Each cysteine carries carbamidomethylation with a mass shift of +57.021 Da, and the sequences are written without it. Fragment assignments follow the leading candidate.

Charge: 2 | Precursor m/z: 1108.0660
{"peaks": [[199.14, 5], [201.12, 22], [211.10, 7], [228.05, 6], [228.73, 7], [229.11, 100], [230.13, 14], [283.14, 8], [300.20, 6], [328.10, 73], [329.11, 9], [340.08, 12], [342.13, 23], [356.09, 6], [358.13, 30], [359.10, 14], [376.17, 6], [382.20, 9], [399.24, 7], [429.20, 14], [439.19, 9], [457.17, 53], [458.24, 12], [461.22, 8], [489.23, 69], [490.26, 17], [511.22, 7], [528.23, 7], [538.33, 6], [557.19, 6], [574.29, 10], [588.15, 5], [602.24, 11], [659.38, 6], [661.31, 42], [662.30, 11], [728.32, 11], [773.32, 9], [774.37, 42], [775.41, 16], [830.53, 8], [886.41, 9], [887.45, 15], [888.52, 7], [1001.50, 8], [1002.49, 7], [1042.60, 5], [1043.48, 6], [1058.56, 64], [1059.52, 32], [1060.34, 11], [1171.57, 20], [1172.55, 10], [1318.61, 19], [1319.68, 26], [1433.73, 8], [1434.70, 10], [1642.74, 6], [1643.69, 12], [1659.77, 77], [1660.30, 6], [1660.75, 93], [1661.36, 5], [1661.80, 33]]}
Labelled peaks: y3 376.17; y4 489.23; y6 661.31; y7 774.37; y8 887.45; y9 1001.50; y10 1058.56; y11 1171.57; y12 1318.61; y13 1433.73; y15 1659.77; y15(2+) 830.53; b2 229.11; b3 328.10; b4 457.17; y3-H2O 358.13; y15-NH3 1642.74; b2-H2O 211.10; b4-H2O 439.19; b5-H2O 538.33; a2 201.12; a3 300.20; a4 429.20; a5 528.23; b4 isotope 458.24; y4 isotope 490.26; y6 isotope 662.30; y7 isotope 775.41; y8 isotope 888.52; y9 isotope 1002.49; y10 isotope 1059.52; y11 isotope 1172.55
Rank 1: VEVEVPEDFIGNIIGDLNSR (0.99)
Mods: none
Calculated monoisotopic mass: 2214.1168 Da
Precursor mass error: +0.3 ppm
Intensity explained: 67%
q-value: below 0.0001
Taxon: Trichodesmium erythraeum

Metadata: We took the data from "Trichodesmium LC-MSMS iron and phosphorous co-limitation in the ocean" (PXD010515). The sample analysed here came from Trichodesmium erythraeum IMS101. Experimental condition: strain: IMS101. Proteins were cut into peptides with trypsin. Mass spectrometer: Orbitrap Fusion. Fragments were measured at unit resolution, so match them within 0.5 m/z.